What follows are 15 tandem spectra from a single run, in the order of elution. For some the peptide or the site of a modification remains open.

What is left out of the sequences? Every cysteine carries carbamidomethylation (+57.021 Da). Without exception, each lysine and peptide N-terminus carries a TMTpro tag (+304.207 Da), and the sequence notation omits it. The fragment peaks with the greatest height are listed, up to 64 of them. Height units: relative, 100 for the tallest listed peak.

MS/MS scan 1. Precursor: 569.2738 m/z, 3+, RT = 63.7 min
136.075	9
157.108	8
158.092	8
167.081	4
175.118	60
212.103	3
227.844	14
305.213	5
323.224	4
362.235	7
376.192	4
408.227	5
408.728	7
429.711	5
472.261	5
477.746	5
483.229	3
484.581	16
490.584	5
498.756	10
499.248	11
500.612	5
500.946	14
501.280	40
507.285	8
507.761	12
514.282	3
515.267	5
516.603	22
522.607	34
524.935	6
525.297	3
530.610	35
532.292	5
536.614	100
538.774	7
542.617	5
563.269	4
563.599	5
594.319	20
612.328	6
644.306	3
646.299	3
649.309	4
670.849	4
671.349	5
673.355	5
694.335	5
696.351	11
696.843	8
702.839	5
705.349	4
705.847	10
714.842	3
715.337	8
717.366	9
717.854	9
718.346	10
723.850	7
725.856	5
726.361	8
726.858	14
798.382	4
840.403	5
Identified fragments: y1 +R = 175.12; y4 +SNR = 532.29; y9++ = 507.76; b1 +G = 362.24; b2 +Y = 525.30; y1-H2O = 157.11; y1-NH3 = 158.09; y4-H2O = 514.28; y4-NH3 = 515.27; y9-H2O++ = 498.76; y9-NH3++ = 499.25; b2-H2O = 507.29; b3-H3PO4 = 594.32; b8-H3PO4++ = 538.77; b11-H3PO4++ = 717.37; prec-H3PO4+++ = 536.61; prec-H2O+++ = 563.27; prec-NH3+++ = 563.60; internal PGRGD = 483.23; imm. Y = 136.08; whole tag = 305.21
Top hit: GYS[+79.9663]PGRGDSNRR - 90%
Molecular formula: C60[13C]7H110N23[15N]2O25P | Precursor error: -1.3 ppm | Protein match: BCLAF1 and THRAP3 family member 3 (BCLAF3, A2AJT9) | Location: 98-109 | Measured neutral mass: 1704.800 Da | Stretches of unproven order: P4-D8, S9-R11

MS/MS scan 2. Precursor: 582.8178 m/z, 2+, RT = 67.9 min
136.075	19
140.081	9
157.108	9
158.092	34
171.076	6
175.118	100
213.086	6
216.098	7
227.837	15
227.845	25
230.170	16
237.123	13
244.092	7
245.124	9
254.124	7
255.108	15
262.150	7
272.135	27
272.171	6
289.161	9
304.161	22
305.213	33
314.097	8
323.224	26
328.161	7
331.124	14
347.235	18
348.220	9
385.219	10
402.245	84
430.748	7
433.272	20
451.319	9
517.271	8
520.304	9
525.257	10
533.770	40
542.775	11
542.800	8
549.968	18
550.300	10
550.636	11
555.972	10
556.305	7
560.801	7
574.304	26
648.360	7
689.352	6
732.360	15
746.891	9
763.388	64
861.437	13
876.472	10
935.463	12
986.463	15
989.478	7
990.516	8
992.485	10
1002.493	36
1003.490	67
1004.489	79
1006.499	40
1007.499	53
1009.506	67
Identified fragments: y1 +R = 175.12; y2 +N = 289.16; y3 +L = 402.25; y4 +D = 517.27; y6 +SQ = 732.36; b1 +Q = 433.27; b2 +S = 520.30; b3 +Q = 648.36; b4 +D = 763.39; b5 +L = 876.47; b6 +N = 990.52; y1-H2O = 157.11; y1-NH3 = 158.09; y2-NH3 = 272.14; y3-NH3 = 385.22; prec-NH3++ = 574.30; internal SQD = 331.12; whole tag = 305.21
Top hit: QSQDLNR - 99%
Molecular formula: C41[13C]7H82N14[15N]2O17 | Precursor error: -0.8 ppm | Protein match: Mitochondrial fission regulator 1-like (MTFR1L, Q9H019) | Location: 254-260 | Measured neutral mass: 1163.621 Da | Stretches of unproven order: none

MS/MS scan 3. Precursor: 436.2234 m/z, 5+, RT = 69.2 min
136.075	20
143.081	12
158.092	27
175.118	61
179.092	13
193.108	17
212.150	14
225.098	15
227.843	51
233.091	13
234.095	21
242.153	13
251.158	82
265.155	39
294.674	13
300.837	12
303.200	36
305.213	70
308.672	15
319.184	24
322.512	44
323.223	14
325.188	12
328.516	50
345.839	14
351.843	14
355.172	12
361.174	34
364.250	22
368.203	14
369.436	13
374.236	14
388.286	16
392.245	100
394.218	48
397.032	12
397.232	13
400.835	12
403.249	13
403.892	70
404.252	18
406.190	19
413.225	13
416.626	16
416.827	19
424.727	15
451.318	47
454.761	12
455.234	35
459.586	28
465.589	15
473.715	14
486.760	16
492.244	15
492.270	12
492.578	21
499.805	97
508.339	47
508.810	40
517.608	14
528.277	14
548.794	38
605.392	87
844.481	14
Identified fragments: y1 +K = 451.32; y2 +G = 508.34; y3 +P = 605.39; y3++ = 303.20; y7++ = 548.79; b1 +S = 392.25; b2++ +H = 265.16; b3++ +S = 308.67; b6+++ +AGR = 300.84; b7+++ +T[+79.9663] = 361.17; y7-H3PO4++ = 499.81; b7-H3PO4++ = 492.27; a1 = 364.25; prec-H3PO4^5 = 416.63; whole tag = 305.21; prec-H3PO4^5 isotope = 416.83
Top hit: SHSAGRT[+79.9663]PGRT[+79.9663]PGK - 90%; else SHS[+79.9663]AGRTPGRT[+79.9663]PGK - 5%
Same sequence; the site is what is uncertain.
Molecular formula: C73[13C]14H149N25[15N]4O31P2 | Precursor error: +0.3 ppm | Protein match: Cell division cycle protein 20 homolog (CDC20, Q12834) | Location: 49-62 | Measured neutral mass: 2176.081 Da | Stretches of unproven order: A4-R6, P8-T11

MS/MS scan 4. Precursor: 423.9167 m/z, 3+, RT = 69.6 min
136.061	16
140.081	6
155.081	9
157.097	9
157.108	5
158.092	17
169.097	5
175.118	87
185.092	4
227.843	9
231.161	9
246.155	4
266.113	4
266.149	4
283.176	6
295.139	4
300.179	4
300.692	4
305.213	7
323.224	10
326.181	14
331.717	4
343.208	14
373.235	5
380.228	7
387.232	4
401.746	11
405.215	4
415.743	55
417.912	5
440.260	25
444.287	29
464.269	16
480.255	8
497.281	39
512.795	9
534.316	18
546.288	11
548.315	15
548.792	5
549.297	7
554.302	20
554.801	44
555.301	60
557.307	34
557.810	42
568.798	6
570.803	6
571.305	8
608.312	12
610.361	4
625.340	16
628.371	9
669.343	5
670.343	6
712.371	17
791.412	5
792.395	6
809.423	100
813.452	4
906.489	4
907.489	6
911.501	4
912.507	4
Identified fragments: y1 +R = 175.12; y2 +A = 246.16; y3 +P = 343.21; y4 +P = 440.26; y5 +G = 497.28; y6 +Q = 625.34; y7 +S = 712.37; y8 +P = 809.42; y8++ = 405.22; b1++ +R = 231.16; b4++ +PSQ = 387.23; b5++ +G = 415.74; b6++ +P = 464.27; b7++ +P = 512.80; b8++ +A = 548.32; y1-H2O = 157.11; y1-NH3 = 158.09; y3-NH3 = 326.18; y5-NH3 = 480.26; y6-NH3 = 608.31; y8-H2O = 791.41; y8-NH3 = 792.40; b3-NH3 = 628.37; b5-NH3 = 813.45; prec-H2O+++ = 417.91; internal GP = 155.08; internal PS-CO = 157.10; internal PA = 169.10; internal PS = 185.09; internal PPA = 266.15; whole tag = 305.21
Top hit: RPSQGPPAR - 99%
Molecular formula: C48[13C]7H93N17[15N]2O15 | Precursor error: +0.7 ppm | Protein match: 182 kDa tankyrase-1-binding protein (TNKS1BP1, Q9C0C2) | Location: 1543-1551 | Measured neutral mass: 1268.728 Da | Stretches of unproven order: none

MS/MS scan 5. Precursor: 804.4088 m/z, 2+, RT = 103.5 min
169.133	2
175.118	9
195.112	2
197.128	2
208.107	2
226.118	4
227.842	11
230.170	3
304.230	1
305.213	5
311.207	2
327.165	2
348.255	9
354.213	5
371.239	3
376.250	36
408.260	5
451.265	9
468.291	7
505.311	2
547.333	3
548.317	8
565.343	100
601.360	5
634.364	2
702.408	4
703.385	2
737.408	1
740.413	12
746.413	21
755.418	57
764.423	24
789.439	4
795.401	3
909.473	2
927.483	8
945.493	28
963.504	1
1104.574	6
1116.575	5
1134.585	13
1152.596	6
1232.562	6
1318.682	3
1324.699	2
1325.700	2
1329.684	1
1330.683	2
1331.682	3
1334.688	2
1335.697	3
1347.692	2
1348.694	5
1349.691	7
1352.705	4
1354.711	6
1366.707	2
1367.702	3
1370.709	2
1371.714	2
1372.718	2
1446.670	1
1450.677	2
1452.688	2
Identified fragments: y1 +R = 175.12; y3 +PV = 371.24; y4 +P = 468.29; y5 +P = 565.34; y11 = 1232.56; b1 +A = 376.25; b3 +PQ = 601.36; b4 +T = 702.41; b5 +S = 789.44; y3-NH3 = 354.21; y4-NH3 = 451.27; y5-NH3 = 548.32; y6-H3PO4 = 634.36; y9-H3PO4 = 909.47; y11-H3PO4 = 1134.59; b7-H3PO4 = 945.49; a1 = 348.26; prec-H3PO4++ = 755.42; prec-H2O++ = 795.40; internal PV-CO = 169.13; internal PP = 195.11; internal PV = 197.13; internal PQ = 226.12; internal PQT = 327.17; whole tag = 305.21
Top hit: APQTSSS[+79.9663]PPPVR - 95%
Molecular formula: C60[13C]7H112N17[15N]2O24P | Precursor error: -0.6 ppm | Protein match: Serine/arginine repetitive matrix protein 1 (SRRM1, Q8IYB3) | Location: 690-701 | Measured neutral mass: 1606.803 Da | Stretches of unproven order: P2-Q3, S6-S7, P10-V11

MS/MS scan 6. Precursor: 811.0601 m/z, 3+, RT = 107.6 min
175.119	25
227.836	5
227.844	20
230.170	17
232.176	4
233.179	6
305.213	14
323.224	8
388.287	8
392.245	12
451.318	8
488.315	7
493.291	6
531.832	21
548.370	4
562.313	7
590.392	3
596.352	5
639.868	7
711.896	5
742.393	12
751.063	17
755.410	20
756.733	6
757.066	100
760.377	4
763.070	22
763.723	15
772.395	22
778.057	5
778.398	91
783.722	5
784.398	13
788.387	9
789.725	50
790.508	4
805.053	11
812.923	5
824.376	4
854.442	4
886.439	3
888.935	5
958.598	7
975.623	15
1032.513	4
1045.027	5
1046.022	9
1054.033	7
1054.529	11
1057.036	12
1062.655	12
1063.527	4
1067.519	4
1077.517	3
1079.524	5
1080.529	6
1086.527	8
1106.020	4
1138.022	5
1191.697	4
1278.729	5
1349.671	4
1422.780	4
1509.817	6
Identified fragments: y1 +R = 175.12; y6 = 975.62; y6++ = 488.32; y7 +S = 1062.66; y7++ = 531.83; y8 +E = 1191.70; y8++ = 596.35; y9 +S = 1278.73; y9++ = 639.87; y11 +GS = 1422.78; y11++ = 711.90; y12 +S = 1509.82; y12++ = 755.41; y13++ +D = 812.92; y14++ +M[+15.9949] = 886.44; b1 +S = 392.25; b2 +T = 493.29; y2-NH3 = 590.39; y4-NH3 = 790.51; y6-NH3 = 958.60; y14-CH4SO++ = 854.44; b3-H3PO4 = 562.31; b5-H3PO4 = 824.38; prec-H3PO4+++ = 778.40; prec-CH4SO+++ = 789.73; prec-H2O+++ = 805.05; whole tag = 305.21
Top hit: STS[+79.9663]M[+15.9949]DSGSSESPASLKR - 98%
Molecular formula: C83[13C]14H166N23[15N]4O40PS | Precursor error: -0.4 ppm | Protein match: Intersectin-1 (ITSN1, Q15811) | Location: 976-992 | Measured neutral mass: 2430.158 Da | Stretches of unproven order: G7-S8, P12-K16

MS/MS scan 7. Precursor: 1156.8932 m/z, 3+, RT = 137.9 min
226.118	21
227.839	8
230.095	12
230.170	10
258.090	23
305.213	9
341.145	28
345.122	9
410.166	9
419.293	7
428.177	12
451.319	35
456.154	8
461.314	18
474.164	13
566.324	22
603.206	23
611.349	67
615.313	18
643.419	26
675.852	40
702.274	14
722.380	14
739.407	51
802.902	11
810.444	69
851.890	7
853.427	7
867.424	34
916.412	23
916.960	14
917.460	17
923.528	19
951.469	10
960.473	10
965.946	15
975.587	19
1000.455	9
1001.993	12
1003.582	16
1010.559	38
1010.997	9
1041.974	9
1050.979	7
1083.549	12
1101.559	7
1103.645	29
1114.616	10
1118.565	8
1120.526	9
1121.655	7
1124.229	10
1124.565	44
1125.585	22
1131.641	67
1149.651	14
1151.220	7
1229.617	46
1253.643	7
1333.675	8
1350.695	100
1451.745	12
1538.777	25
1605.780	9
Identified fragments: y1 +K = 451.32; y2 +C = 611.35; y3 +Q = 739.41; y4 +A = 810.44; y5 +L = 923.53; y6 +S = 1010.56; y7 +D = 1125.59; y8 +Q = 1253.64; y9 +P = 1350.70; y9++ = 675.85; y10 +T = 1451.75; y11 +S = 1538.78; y17++ = 1120.53; b1 +R = 461.31; b7 = 1101.56; b8 +Q = 1229.62; b8++ = 615.31; b12++ = 851.89; b13++ +E = 916.41; b14++ +V = 965.95; y3-NH3 = 722.38; y9-NH3 = 1333.68; b3-H3PO4 = 643.42; b7-H3PO4 = 1003.58; b7-H2O = 1083.55; b8-H3PO4 = 1131.64; b8-H3PO4++ = 566.32; b12-H3PO4++ = 802.90; b13-H3PO4++ = 867.42; b14-H3PO4++ = 916.96; b15-H3PO4++ = 960.47; b15-H2O++ = 1000.46; b16-H3PO4++ = 1011.00; b16-H2O++ = 1050.98; prec-H3PO4+++ = 1124.23; prec-NH3+++ = 1151.22; internal QP = 226.12; internal PC-CO = 230.10; internal PC = 258.09; internal PQD = 341.15; internal PCS = 345.12; internal PQDS = 428.18; internal PCSE = 474.16; internal PCSEE = 603.21; internal PCSEEV = 702.27; whole tag = 305.21; b14-H3PO4++ isotope = 917.46
Top hit: RIS[+79.9663]SSSVQPCSEEVSTPQDSLAQCK - 35%; else RISSS[+79.9663]SVQPCSEEVSTPQDSLAQCK - 35%; else RISS[+79.9663]SSVQPCSEEVSTPQDSLAQCK - 20%; else RISSSS[+79.9663]VQPCSEEVSTPQDSLAQCK - 10%
Same sequence; the site is what is uncertain.
Protein match: Probable helicase with zinc finger domain (HELZ, P42694) | Location: 1761-1785 | Measured neutral mass: 3467.658 Da

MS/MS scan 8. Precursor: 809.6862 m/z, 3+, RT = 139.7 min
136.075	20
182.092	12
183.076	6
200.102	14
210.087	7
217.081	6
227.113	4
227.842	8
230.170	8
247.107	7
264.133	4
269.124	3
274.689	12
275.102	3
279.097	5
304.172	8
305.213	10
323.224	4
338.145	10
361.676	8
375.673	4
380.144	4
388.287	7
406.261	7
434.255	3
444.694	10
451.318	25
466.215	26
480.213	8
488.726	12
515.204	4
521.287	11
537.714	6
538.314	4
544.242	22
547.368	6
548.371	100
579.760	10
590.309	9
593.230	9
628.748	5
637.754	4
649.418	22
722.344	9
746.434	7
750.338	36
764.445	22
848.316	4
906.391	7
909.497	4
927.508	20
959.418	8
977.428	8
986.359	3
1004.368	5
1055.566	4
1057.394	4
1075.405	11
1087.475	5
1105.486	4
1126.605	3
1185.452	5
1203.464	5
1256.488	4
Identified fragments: y1 +K = 451.32; y2 +P = 548.37; y2++ = 274.69; y3 +T = 649.42; y4 +D = 764.45; y5 +Y = 927.51; y6 +Q = 1055.57; y7 +A = 1126.61; b1 +T = 406.26; b2 +D = 521.29; b4 +S[+79.9663]C = 848.32; y4-H2O = 746.43; y5-H2O = 909.50; b3-H3PO4 = 590.31; b4-H3PO4 = 750.34; b6-H3PO4 = 1004.37; b7-H3PO4 = 1075.41; b8-H3PO4 = 1203.46; internal AQ = 200.10; internal DT = 217.08; internal YD = 279.10; internal YDT = 380.14; imm. Y = 136.08; whole tag = 305.21
Top hit: TDS[+79.9663]CSS[+79.9663]AQAQYDTPK - 70%; else TDS[+79.9663]CS[+79.9663]SAQAQYDTPK - 30%
Same sequence; the site is what is uncertain.
Protein match: Discoidin, CUB and LCCL domain-containing protein 2 (DCBLD2, Q96PD2) | Location: 722-736 | Measured neutral mass: 2426.037 Da

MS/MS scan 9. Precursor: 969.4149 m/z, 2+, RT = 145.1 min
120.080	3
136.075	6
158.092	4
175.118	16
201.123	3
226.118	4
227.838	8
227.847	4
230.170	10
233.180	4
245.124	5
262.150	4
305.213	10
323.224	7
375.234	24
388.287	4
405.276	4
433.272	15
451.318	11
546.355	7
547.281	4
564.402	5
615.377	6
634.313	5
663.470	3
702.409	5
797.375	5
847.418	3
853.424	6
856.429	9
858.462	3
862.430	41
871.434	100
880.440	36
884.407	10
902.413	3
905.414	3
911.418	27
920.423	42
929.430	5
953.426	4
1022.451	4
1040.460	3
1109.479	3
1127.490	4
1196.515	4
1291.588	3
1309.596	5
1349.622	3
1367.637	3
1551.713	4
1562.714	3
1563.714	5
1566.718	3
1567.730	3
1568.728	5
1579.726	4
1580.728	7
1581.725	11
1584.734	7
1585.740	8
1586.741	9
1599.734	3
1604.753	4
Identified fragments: y1 +R = 175.12; y2 +S = 262.15; y3 +I = 375.23; y5 +GD = 547.28; y6 +S = 634.31; y7 +Y = 797.38; y8 +S = 884.41; b1 +Q = 433.27; b2 +L = 546.36; y1-NH3 = 158.09; y2-NH3 = 245.12; y9-H3PO4 = 953.43; y10-H3PO4 = 1040.46; y11-H3PO4 = 1127.49; b3-H3PO4 = 615.38; b4-H3PO4 = 702.41; a1 = 405.28; prec-H3PO4++ = 920.42; imm. Y = 136.08; whole tag = 305.21
Top hit: QLS[+79.9663]SSS[+79.9663]SYSGDISR - 70%; else QLS[+79.9663]SS[+79.9663]SSYSGDISR - 20%
Same sequence; the site is what is uncertain.
Protein match: Multidrug resistance-associated protein 1 (ABCC1, P33527) | Location: 913-926 | Measured neutral mass: 1936.815 Da

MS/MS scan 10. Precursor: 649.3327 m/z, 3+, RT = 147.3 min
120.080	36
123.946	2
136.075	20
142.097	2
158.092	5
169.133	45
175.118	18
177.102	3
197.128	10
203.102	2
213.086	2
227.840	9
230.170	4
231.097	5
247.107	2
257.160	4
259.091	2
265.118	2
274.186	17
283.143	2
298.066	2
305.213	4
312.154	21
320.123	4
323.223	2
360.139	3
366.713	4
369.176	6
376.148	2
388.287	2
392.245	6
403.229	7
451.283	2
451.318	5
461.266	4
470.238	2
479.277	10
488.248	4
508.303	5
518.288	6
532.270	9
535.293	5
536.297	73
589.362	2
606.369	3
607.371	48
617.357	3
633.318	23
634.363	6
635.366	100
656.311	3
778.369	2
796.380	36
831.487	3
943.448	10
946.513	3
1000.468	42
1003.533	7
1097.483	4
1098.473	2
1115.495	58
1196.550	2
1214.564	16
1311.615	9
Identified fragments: y1 +R = 175.12; y2 +V = 274.19; y3 +E = 403.23; y4 +E = 532.27; y5 +T = 633.32; y6 +Y = 796.38; y7 +F = 943.45; y8 +G = 1000.47; y9 +D = 1115.50; y10 +V = 1214.56; y11 +P = 1311.62; y11++ = 656.31; b1 +S = 392.25; b2 +S = 479.28; b3 +G = 536.30; b4 +V = 635.37; b6 +PV = 831.49; b7 +D = 946.51; b8 +G = 1003.53; y1-NH3 = 158.09; y2-NH3 = 257.16; y6-H2O = 778.37; y9-H2O = 1097.48; y9-NH3 = 1098.47; y10-H2O = 1196.55; b2-H2O = 461.27; b3-H2O = 518.29; b4-H2O = 617.36; a2 = 451.28; a3 = 508.30; a4 = 607.37; internal VP-CO = 169.13; internal VP = 197.13; internal TE-CO = 203.10; internal TE-H2O = 213.09; internal TE = 231.10; internal YT-H2O = 247.11; internal EE = 259.09; internal YT = 265.12; internal PVD = 312.15; internal DGF = 320.12; internal TEE = 360.14; internal PVDG = 369.18; imm. F = 120.08; imm. Y = 136.08; whole tag = 305.21
Top hit: SSGVPVDGFYTEEVR - 99%
Molecular formula: C80[13C]7H133N19[15N]2O29 | Precursor error: +0.5 ppm | Protein match: Cancer-related nucleoside-triphosphatase (NTPCR, Q9BSD7) | Location: 28-42 | Measured neutral mass: 1944.976 Da | Stretches of unproven order: none

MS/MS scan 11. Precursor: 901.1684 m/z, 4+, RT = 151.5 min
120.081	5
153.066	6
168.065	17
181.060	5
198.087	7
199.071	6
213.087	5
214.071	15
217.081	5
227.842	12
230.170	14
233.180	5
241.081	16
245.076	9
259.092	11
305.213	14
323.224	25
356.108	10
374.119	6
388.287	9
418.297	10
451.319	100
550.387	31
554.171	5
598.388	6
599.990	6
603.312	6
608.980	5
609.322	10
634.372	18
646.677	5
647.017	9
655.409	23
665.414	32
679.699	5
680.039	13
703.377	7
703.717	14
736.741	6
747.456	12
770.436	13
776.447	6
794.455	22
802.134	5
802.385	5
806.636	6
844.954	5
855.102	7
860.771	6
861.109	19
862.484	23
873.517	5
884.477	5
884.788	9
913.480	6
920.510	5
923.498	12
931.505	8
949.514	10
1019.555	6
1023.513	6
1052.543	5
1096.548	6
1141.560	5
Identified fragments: y1 +K = 451.32; y2 +F = 598.39; y3 +G = 655.41; b1 +I = 418.30; b3 +SE = 634.37; b4 +L = 747.46; b5 +D = 862.48; b6 +S = 949.51; b7 +M[+15.9949] = 1096.55; b6-H2O = 931.51; imm. F = 120.08; whole tag = 305.21
Top hit: ISELDSM[+15.9949]M[+15.9949]SESDNSKS[+79.9663]PCNNGFK - 40%; else ISELDSM[+15.9949]M[+15.9949]S[+79.9663]ESDNSKSPCNNGFK - 15%; else ISELDSM[+15.9949]M[+15.9949]SES[+79.9663]DNSKSPCNNGFK - 15%; else ISELDSM[+15.9949]M[+15.9949]SESDNS[+79.9663]KSPCNNGFK - 15%
Same sequence; the site is what is uncertain.
Protein match: ORC ubiquitin ligase 1 (OBI1, Q5W0B1) | Location: 538-560 | Measured neutral mass: 3600.644 Da

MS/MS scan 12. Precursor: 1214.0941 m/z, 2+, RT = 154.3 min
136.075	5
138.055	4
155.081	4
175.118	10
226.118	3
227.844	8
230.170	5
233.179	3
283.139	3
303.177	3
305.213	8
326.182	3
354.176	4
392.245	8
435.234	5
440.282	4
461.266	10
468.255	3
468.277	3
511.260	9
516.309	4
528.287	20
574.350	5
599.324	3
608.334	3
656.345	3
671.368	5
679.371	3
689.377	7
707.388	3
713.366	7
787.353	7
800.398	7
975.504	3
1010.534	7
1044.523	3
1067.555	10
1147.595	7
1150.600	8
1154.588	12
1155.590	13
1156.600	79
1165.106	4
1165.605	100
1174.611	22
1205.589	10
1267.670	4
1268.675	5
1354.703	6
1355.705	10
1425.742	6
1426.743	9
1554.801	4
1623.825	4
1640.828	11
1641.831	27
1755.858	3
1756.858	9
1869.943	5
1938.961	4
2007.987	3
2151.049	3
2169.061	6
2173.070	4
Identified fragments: y1 +R = 175.12; y3 +GA = 303.18; y6 +PGA = 528.29; y7 +A = 599.32; y8 +G = 656.35; y9 +G = 713.37; y10 +S = 800.40; y12 +PL = 1010.53; y13 +G = 1067.56; y14 +S = 1154.59; y15 +L = 1267.67; y16 +S = 1354.70; y17 +A = 1425.74; y19 +SQ = 1640.83; y20 +D = 1755.86; b1 +S = 392.25; b4 +S[+79.9663]ID = 787.35; y6-NH3 = 511.26; b2-H3PO4 = 461.27; b3-H3PO4 = 574.35; b4-H3PO4 = 689.38; b7-H3PO4 = 975.50; prec-H3PO4++ = 1165.11; prec-NH3++ = 1205.59; internal GAP = 226.12; internal GGAP = 283.14; internal PGAGA = 354.18; whole tag = 305.21; y14 isotope = 1155.59; y15 isotope = 1268.68; y16 isotope = 1355.71; y17 isotope = 1426.74
Top hit: SS[+79.9663]IDSQASLSGPLSGGAPGAGAR - 95%
Molecular formula: C91[13C]7H165N28[15N]2O39P | Precursor error: -1.1 ppm | Protein match: Coiled-coil domain-containing protein 85C (CCDC85C, A6NKD9) | Location: 178-200 | Measured neutral mass: 2426.174 Da | Stretches of unproven order: S2-I3, S5-Q6, P12-L13, P18-A20, G21-A22

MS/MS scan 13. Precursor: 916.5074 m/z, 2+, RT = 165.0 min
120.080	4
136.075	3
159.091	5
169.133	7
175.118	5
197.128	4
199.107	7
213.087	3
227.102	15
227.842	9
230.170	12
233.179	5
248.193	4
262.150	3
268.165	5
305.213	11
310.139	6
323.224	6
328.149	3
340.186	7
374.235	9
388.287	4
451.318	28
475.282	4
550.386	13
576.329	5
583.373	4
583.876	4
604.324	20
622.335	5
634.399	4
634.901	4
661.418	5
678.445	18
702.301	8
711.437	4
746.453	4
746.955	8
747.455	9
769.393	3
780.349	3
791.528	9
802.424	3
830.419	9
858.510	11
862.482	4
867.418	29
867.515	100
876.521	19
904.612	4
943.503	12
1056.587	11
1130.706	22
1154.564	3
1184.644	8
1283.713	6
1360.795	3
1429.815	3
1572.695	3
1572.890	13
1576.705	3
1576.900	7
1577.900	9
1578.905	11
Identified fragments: y1 +K = 451.32; y2 +V = 550.39; y3 +Q = 678.45; y4 +I = 791.53; y5 +L = 904.61; y7 +PE = 1130.71; y9 +TE = 1360.80; b3 +S[+79.9663]TE = 702.30; b7 = 1154.56; y3-NH3 = 661.42; b2-H3PO4 = 475.28; b3-H3PO4 = 604.32; b5-H3PO4 = 830.42; b6-H3PO4 = 943.50; b7-H3PO4 = 1056.59; b8-H3PO4 = 1184.64; b9-H3PO4 = 1283.71; prec-H3PO4++ = 867.52; internal EP-CO = 199.11; internal EP = 227.10; internal TEP-H2O = 310.14; internal TEP = 328.15; internal PEL = 340.19; whole tag = 305.21
Top hit: S[+79.9663]TEPELIQVK - 98%
Molecular formula: C66[13C]14H137N14[15N]4O27P | Precursor error: +0.7 ppm | Protein match: Neutral amino acid transporter B(0) (SLC1A5, Q15758) | Location: 493-502 | Measured neutral mass: 1831.000 Da | Stretches of unproven order: T2-E3, P4-E5

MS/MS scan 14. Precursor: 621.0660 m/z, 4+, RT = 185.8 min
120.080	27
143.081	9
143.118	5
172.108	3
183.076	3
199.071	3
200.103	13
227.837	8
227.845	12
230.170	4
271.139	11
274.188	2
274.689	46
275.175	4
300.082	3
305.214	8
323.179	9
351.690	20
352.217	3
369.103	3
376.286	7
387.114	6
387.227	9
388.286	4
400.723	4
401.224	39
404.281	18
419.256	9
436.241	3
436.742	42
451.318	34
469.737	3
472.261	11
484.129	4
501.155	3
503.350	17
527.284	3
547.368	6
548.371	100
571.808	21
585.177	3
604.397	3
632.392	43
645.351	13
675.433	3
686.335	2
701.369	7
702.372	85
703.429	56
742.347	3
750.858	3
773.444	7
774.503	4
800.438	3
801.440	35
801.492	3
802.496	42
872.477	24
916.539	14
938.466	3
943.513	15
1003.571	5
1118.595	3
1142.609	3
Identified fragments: y1 +K = 451.32; y2 +P = 548.37; y2++ = 274.69; b1 +V = 404.28; b2 +V = 503.35; b3 +E = 632.39; b4 +A = 703.43; b5 +V = 802.50; b6 +N = 916.54; b7 +S = 1003.57; b8 +D = 1118.60; a1 = 376.29; a3 = 604.40; a4 = 675.43; a5 = 774.50; imm. F = 120.08; whole tag = 305.21
Top hit: VVEAVNSDSDS[+79.9663]EFGIPK - 55%; else VVEAVNSDS[+79.9663]DSEFGIPK - 45%
Same sequence; the site is what is uncertain.
Protein match: DNA topoisomerase 2-beta (TOP2B, Q02880) | Location: 1516-1532 | Measured neutral mass: 2480.235 Da

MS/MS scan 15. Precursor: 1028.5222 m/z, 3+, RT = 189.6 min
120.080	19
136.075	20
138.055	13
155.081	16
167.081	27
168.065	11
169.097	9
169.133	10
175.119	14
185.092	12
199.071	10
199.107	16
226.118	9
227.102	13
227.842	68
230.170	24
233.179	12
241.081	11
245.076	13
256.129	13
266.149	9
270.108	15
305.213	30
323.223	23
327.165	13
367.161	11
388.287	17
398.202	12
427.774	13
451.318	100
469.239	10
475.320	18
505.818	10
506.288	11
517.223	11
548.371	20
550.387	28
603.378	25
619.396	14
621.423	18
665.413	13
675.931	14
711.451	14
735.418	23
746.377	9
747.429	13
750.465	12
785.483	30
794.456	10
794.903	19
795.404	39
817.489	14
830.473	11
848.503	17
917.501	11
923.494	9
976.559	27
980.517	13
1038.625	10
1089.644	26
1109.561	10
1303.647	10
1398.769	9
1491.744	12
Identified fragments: y1 +K = 451.32; y3 +GL = 621.42; y4 +E = 750.47; y7 +EDD = 1109.56; y11 = 1491.74; y11++ = 746.38; y12++ +P = 794.90; b2 +GI = 475.32; b3 +Q = 603.38; b6 +LS[+79.9663]P = 980.52; b5-H3PO4 = 785.48; b8-H3PO4 = 1038.63; internal AGP = 226.12; internal PGD = 270.11; internal PPGD = 367.16; internal PGVGS = 398.20; whole tag = 305.21
Top hit: GIQLS[+79.9663]PGVGSSAGPPGDLEDDEGLK - 90%
Molecular formula: C117[13C]14H214N29[15N]4O49P | Precursor error: +2.9 ppm | Protein match: GRB10-interacting GYF protein 1 (GIGYF1, O75420) | Location: 402-426 | Measured neutral mass: 3082.545 Da | Stretches of unproven order: G1-I2, L4-P6, G7-G13, P15-L18, E19-D21, G23-L24

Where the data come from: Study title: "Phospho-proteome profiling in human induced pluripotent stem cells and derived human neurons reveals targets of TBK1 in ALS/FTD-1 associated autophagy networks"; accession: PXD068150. The specimen is from Homo sapiens. Sample conditions: method: TMTpro 18-plex, Orbitrap HCD MS2. The protease here was trypsin. Acquired with HCD fragmentation.